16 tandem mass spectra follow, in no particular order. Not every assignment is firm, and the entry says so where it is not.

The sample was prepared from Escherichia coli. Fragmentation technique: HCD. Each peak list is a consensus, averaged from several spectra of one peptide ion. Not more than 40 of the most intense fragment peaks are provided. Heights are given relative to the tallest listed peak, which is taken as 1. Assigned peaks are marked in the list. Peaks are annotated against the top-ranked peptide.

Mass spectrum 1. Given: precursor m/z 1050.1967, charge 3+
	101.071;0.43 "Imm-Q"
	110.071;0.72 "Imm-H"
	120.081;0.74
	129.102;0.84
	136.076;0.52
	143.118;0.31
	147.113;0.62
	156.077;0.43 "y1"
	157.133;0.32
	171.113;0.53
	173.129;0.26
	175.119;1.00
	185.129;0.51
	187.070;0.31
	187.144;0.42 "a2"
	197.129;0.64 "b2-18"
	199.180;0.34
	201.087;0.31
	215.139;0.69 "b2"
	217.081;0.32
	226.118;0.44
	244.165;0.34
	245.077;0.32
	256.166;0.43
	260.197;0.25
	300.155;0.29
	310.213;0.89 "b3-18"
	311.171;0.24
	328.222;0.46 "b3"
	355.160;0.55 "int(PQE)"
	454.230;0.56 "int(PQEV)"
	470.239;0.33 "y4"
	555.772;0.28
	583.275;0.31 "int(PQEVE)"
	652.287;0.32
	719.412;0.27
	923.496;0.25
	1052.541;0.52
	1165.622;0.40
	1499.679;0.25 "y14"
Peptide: ITILPQEVESLAQQVGNQNDASTELNLSH (tentative)

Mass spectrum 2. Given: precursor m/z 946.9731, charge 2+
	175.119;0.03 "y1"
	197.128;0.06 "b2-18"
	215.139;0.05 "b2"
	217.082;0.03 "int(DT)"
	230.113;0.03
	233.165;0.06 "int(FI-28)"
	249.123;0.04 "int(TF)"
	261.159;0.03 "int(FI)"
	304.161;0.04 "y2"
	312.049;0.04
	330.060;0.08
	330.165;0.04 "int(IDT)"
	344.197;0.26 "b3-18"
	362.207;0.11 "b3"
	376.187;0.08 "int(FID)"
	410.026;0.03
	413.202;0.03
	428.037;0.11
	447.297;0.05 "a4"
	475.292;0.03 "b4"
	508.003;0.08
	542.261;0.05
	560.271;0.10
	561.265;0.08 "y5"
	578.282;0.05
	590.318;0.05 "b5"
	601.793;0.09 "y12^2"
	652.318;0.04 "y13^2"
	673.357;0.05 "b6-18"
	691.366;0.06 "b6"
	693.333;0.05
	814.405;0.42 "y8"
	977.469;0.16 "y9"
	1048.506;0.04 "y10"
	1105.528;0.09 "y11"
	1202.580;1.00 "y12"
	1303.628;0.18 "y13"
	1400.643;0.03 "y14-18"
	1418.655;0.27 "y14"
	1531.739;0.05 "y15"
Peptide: ITFIDTPGAYPGVGAEER (confident)

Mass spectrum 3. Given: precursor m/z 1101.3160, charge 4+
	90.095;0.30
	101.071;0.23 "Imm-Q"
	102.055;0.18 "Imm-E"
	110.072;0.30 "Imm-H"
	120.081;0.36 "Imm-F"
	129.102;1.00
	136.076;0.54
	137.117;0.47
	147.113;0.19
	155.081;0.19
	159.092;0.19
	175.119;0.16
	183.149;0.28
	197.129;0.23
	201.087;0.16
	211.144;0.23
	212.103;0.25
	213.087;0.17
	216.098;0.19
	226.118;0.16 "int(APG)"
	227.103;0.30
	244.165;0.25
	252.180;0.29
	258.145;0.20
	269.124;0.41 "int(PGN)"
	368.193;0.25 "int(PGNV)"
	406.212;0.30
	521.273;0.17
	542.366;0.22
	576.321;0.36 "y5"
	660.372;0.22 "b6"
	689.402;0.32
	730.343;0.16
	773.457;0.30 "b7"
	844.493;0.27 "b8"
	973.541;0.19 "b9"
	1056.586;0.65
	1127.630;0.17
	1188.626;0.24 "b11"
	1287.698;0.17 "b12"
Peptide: KFGVEVIAETNVPLDPNVHQAIAMVESDDVAPGNVLGIMQKG (tentative)

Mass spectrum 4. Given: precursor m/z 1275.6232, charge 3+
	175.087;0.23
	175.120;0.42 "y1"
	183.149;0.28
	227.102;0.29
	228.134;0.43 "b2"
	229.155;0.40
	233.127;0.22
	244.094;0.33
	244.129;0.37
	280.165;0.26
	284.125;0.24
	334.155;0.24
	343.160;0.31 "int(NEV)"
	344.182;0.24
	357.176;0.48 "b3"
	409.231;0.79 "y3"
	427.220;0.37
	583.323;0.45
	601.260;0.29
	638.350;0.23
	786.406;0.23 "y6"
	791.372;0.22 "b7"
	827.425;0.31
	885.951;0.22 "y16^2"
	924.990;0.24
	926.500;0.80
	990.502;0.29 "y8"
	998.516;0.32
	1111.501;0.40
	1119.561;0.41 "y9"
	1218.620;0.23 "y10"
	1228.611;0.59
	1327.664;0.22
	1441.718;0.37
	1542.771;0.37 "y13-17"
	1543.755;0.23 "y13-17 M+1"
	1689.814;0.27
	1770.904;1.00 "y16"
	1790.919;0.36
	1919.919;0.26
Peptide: INEVYTALN(deam)MIDYGLDN(deam)LPGGPLMVEGFTYIPHR (fairly confident)

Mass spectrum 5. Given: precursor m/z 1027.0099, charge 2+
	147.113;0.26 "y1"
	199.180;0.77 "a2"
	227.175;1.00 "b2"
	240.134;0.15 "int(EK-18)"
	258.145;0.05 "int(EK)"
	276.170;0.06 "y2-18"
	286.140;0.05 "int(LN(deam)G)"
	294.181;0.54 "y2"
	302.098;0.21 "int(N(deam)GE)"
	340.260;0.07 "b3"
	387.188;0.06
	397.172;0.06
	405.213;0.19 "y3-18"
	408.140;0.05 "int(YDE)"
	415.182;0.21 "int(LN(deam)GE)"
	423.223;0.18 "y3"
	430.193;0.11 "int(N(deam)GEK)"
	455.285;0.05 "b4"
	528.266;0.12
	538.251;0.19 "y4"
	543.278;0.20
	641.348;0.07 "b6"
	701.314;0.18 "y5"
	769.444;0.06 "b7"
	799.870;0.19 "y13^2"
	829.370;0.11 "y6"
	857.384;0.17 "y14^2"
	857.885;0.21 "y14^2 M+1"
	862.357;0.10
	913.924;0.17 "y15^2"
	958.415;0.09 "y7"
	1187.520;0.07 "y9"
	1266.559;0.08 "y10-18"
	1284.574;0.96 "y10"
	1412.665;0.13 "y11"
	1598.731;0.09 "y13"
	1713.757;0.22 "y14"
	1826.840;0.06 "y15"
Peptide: ILLN(deam)GEKPTQEQYDEFK (confident)

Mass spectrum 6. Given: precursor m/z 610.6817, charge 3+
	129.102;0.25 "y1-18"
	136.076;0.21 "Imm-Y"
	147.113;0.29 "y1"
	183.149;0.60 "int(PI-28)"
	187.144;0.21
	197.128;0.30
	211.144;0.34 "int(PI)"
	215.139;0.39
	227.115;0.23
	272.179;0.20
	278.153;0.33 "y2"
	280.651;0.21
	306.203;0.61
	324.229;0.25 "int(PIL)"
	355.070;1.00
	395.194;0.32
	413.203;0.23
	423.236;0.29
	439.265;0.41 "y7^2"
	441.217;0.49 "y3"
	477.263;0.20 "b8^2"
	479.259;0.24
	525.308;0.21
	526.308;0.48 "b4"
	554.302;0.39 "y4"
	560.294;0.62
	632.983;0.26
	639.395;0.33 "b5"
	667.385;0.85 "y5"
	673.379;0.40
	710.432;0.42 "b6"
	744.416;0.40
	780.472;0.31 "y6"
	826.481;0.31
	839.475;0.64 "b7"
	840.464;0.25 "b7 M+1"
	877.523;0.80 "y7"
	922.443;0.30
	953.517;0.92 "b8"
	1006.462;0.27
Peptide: IQRQIAENPILLYMK (confident)

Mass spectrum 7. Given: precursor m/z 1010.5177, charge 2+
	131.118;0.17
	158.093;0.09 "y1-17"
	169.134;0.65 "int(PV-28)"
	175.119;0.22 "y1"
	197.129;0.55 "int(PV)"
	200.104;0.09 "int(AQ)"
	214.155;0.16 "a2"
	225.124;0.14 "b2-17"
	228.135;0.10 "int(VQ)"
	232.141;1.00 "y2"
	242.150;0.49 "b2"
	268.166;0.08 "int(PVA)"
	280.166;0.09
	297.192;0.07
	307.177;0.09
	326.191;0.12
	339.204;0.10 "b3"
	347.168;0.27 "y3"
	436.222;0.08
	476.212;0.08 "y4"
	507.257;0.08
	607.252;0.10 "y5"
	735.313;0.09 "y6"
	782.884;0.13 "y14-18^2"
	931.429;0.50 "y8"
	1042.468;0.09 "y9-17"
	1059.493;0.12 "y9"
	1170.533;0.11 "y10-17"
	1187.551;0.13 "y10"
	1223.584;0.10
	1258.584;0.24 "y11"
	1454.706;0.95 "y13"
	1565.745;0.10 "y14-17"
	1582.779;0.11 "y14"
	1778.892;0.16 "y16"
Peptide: IQPVQPVAQQPVQMEN(deam)GR (confident)

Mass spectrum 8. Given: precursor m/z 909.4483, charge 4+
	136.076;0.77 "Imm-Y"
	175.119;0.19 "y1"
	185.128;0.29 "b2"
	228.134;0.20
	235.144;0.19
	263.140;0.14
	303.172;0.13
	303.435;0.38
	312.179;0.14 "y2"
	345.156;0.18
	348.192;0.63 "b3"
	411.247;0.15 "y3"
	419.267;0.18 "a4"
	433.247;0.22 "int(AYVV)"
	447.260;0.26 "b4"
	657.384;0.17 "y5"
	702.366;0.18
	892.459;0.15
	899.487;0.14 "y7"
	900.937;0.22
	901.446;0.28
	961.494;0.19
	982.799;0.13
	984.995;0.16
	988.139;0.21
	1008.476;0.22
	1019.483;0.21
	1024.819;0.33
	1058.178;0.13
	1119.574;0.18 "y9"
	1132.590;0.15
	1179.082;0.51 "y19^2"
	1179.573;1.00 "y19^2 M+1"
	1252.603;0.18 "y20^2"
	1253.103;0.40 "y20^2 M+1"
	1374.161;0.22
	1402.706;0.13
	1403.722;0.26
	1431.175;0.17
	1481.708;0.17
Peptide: IAYVVQTNGGQFPYELRVSDYDGYNQFVVHR (fairly confident)

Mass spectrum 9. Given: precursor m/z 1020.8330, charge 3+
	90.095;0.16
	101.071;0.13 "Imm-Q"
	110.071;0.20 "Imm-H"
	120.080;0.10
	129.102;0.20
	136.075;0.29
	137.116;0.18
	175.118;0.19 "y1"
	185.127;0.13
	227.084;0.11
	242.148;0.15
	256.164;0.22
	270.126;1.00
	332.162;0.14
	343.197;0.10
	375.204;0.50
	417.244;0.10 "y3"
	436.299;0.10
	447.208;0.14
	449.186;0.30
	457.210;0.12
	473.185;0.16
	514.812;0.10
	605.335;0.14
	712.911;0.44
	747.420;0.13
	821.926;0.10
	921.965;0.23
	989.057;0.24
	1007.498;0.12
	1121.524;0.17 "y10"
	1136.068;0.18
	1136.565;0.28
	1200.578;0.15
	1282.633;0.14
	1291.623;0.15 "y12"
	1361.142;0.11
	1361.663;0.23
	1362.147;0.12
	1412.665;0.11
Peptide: KEIIHQQMGGLRSC(cam)MGLTGC(cam)GTIDELR (tentative)

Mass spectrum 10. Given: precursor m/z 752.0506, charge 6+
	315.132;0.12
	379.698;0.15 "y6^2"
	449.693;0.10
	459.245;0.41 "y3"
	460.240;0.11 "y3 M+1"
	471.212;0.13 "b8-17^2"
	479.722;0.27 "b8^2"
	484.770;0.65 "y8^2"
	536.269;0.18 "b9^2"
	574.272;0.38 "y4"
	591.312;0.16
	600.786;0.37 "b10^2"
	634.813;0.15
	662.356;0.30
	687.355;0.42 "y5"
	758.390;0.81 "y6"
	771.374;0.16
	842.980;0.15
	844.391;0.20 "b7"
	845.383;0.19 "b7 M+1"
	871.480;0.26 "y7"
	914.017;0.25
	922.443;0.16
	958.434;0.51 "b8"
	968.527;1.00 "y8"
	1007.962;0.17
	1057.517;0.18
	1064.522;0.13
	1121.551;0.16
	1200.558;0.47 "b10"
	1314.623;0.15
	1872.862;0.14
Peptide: IADRMEQNLELLATAETWDNGKPIRETSAADVPLAIDHFR (fairly confident)

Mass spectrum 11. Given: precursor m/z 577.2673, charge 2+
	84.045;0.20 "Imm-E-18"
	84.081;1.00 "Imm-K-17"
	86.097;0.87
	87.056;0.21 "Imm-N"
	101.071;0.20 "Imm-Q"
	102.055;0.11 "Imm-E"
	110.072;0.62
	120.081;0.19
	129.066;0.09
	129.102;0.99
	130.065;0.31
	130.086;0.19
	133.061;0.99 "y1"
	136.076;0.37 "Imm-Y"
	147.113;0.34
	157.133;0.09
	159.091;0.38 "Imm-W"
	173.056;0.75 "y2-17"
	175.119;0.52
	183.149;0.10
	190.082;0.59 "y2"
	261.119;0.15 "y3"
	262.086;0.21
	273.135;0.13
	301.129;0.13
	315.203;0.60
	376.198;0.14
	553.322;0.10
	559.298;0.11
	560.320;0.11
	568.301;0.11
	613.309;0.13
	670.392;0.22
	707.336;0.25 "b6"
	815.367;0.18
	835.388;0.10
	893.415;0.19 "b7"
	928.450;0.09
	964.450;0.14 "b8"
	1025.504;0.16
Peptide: KAQESYWAGN (fairly confident)

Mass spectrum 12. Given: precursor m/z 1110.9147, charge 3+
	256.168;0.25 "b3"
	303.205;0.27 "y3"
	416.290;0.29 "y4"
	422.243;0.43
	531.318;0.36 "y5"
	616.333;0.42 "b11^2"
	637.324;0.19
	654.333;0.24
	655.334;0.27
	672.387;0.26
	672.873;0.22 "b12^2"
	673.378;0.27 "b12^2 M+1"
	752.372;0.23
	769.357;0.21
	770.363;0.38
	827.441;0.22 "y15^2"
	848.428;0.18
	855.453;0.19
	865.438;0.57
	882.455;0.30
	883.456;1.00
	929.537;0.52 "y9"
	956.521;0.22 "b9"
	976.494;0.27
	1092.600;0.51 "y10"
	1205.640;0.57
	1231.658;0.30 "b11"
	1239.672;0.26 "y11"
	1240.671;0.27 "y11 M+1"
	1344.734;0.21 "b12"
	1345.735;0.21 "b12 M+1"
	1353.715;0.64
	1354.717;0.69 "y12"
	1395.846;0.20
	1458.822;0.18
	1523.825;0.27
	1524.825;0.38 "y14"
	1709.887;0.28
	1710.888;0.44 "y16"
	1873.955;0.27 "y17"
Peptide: IAAPFKQAEFQILYGEGIN(deam)FYGELVDLGVK (confident)

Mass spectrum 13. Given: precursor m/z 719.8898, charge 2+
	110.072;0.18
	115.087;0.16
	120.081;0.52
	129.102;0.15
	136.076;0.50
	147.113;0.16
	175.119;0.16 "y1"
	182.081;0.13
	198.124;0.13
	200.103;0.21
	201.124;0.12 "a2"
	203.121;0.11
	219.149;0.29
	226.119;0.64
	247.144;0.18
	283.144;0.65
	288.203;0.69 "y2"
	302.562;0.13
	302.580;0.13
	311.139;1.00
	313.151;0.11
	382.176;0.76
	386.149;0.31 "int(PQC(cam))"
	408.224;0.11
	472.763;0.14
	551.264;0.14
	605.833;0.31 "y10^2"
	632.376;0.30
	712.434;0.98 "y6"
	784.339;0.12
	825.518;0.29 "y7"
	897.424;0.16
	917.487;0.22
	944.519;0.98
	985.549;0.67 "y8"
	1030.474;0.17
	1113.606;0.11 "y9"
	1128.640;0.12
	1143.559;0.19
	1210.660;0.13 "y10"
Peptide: IDPQC(cam)LPLVDLR (confident)

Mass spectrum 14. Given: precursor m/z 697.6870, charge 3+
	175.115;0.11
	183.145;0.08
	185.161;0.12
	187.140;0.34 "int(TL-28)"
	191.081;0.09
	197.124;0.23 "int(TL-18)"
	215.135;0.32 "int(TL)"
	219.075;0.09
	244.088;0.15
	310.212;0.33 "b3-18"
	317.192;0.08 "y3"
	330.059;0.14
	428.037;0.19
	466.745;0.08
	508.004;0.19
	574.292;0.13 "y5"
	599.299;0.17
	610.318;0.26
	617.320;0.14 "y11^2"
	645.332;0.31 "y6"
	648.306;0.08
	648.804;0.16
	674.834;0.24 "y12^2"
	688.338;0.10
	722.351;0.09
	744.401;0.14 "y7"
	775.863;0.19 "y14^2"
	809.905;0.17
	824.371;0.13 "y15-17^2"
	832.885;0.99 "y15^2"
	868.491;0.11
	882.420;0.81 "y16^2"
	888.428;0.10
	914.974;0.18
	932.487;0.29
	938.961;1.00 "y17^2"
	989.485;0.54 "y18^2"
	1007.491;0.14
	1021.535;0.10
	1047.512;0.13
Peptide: ITLVNSDDRDAFVAQEAAR (confident)

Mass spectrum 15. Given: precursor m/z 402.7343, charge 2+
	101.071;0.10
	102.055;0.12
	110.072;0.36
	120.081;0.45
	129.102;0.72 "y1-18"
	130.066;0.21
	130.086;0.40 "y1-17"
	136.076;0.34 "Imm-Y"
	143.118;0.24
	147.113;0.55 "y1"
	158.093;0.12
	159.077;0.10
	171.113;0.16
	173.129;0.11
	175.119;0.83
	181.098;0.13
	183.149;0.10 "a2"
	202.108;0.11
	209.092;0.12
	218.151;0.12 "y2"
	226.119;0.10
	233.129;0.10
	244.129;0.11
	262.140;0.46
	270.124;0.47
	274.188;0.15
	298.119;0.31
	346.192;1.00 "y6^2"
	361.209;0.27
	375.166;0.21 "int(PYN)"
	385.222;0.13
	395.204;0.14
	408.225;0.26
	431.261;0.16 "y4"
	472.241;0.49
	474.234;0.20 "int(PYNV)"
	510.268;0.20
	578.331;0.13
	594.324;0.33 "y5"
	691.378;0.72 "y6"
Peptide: IPYNVAK (confident)

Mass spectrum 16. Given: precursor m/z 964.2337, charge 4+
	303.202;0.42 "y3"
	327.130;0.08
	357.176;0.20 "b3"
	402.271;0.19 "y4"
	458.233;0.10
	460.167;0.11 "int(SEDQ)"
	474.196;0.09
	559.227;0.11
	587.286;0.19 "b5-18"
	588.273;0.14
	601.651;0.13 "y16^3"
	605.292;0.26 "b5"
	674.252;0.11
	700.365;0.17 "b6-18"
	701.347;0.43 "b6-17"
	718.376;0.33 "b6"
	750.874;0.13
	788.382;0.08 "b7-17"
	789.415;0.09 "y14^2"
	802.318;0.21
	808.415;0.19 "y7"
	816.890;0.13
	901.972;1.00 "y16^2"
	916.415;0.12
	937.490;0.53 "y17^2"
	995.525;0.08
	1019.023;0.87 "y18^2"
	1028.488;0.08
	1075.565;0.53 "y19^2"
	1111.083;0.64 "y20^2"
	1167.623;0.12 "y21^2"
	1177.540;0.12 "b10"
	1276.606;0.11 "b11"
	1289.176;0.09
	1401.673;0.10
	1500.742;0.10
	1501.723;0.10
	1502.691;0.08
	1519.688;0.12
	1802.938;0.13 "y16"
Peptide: IENTFLSEDQVDQ(deam)LALYAPQATVNRIDNYEVVGK (leaning); else IENTFLSEDQ(deam)VDQLALYAPQATVNRIDNYEVVGK (doubtful)